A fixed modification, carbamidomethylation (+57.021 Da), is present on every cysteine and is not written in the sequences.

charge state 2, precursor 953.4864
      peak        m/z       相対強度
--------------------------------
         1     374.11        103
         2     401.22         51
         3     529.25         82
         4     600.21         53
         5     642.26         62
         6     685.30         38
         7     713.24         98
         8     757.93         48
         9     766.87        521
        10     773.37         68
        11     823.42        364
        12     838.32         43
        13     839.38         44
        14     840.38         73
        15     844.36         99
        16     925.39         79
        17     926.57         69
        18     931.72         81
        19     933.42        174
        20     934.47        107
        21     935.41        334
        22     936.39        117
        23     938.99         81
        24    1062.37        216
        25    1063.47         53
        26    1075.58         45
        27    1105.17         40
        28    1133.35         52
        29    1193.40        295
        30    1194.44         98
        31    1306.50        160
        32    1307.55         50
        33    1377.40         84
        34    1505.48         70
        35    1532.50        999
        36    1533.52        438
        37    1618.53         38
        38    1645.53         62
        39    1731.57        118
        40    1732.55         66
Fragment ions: 401.22 is y3, 529.25 is y4, 642.26 is y5, 773.37 is y6, 933.42 is y7, 1062.37 is y8, 1193.40 is y9, 1306.50 is y10, 1532.50 is y12, 766.87 is y12(2+), 1645.53 is y13, 823.42 is y13(2+), 374.11 is b3, 600.21 is b5, 713.24 is b6, 844.36 is b7, 1133.35 is b9, 1377.40 is b11, 1505.48 is b12, 1618.53 is b13, 1731.57 is b14, 757.93 is y12-H2O(2+), 685.30 is a6, 934.47 is y7 iso1, 1063.47 is y8 iso1, 1194.44 is y9 iso1, 1307.55 is y10 iso1, 1533.52 is y12 iso1, 1732.55 is b14 iso1
Top hit: PYLPELMECMLQLLR (prob. 0.99)
Mods: only the fixed ones; Error: +1.1 ppm; Protein match: Importin-4 (IPO4, Q8TEX9); Residues: 475-489; Protein's organism: Homo sapiens; Stretches of unproven order: P1-Y2, P4-E5

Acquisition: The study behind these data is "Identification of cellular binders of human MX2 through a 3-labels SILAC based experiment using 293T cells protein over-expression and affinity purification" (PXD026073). Sample source (organism): Homo sapiens. Conditions of this sample: strain: 293T; material: cell lysate; extract: streptavidin affinity purification. Proteins were proteolysed with trypsin. Data were collected on LTQ Orbitrap Velos. Expect fragment mass errors of up to 0.5 m/z.